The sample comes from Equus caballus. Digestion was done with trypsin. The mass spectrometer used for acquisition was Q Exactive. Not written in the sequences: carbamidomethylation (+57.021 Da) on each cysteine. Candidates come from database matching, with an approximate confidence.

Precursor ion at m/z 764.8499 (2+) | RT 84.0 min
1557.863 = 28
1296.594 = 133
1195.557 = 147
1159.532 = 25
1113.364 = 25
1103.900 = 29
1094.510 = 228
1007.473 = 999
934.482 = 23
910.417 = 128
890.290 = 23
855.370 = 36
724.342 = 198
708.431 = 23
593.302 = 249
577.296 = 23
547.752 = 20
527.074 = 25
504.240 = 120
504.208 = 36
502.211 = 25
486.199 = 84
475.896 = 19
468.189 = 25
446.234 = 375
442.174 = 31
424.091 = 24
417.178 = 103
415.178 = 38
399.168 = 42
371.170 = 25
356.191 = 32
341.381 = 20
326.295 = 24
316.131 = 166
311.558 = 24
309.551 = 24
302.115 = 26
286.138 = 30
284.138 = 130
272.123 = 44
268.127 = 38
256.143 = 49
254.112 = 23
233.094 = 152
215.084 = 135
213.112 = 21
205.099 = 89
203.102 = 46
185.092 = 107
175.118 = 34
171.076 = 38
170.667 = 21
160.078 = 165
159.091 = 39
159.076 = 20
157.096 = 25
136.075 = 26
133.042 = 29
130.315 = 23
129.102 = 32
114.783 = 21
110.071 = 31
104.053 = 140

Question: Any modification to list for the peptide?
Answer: Nope.

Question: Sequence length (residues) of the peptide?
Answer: Residues: 13.

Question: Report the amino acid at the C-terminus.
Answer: Arginine (R)

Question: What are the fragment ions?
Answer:
mz,ion
175.118,y1 +R
446.234,y4 +PSS
593.302,y5 +F
724.342,y6 +M
910.417,y7 +W
1007.473,y8 +P
504.240,y8 2+
1094.510,y9 +S
547.752,y9 2+
1195.557,y10 +T
1296.594,y11 +T
233.094,b2 +MT
215.084,b2-H2O
316.131,b3-H2O
417.178,b4-H2O
504.208,b5-H2O
205.099,a2
157.096,int SP-CO
185.092,int SP
203.102,int TT
254.112,int PSS-H2O
256.143,int PW-CO
268.127,int TSP-H2O
272.123,int PSS
284.138,int PW
286.138,int TSP
371.170,int SPW
415.178,int PWM
502.211,int SPWM
104.053,imm. M
159.091,imm. W

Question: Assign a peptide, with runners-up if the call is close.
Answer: MTTTSPWMFPSSR
P(correct): 99%

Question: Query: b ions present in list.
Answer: b2.

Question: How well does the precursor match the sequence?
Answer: Calc. m/z 764.8498, error +0.1 ppm.

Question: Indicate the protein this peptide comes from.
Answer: Phosphatidylcholine-sterol acyltransferase (LCAT, F6ZJP9), residues 269 to 281.

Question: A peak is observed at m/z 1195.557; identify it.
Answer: Ion: y10. m/z: 1195.557. Corresponds to the last 10 residues (TSPWMFPSSR), charge 1+.